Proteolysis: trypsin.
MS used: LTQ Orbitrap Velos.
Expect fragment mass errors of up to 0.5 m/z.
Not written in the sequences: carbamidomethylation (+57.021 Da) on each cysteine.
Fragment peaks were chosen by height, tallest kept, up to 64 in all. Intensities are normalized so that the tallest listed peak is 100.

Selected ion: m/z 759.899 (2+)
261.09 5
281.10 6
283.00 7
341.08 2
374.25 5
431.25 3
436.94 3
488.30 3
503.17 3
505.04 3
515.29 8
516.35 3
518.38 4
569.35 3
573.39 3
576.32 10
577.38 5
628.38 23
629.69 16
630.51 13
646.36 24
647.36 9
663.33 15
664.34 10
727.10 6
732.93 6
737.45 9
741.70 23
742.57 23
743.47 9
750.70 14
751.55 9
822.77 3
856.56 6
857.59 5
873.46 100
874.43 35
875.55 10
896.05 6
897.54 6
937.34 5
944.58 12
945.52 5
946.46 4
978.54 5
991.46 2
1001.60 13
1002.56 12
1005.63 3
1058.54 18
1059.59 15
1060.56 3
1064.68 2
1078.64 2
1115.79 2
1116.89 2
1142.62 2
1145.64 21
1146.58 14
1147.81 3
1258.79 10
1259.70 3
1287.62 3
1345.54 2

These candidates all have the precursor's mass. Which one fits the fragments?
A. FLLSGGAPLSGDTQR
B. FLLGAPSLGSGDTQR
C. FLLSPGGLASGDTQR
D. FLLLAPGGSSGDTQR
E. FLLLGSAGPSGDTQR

Candidate A.

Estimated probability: 0.99
Labelled peaks: b2 at 261.09 | b3 at 374.25 | b5 at 518.38 | y12^2+ at 573.39 | y5 at 576.32 | y5 isotope at 577.38 | b7-18 at 628.38 | b7 at 646.36 | b7 isotope at 647.36 | y6 at 663.33 | b8 at 743.47 | prec-18^2+ at 750.70 | b9 at 856.56 | y8 at 873.46 | y8 isotope at 874.43 | y9 at 944.58 | y9 isotope at 945.52 | y10 at 1001.60 | y11 at 1058.54 | y11 isotope at 1059.59 | y12 at 1145.64 | y12 isotope at 1146.58 | y13 at 1258.79 | y13 isotope at 1259.70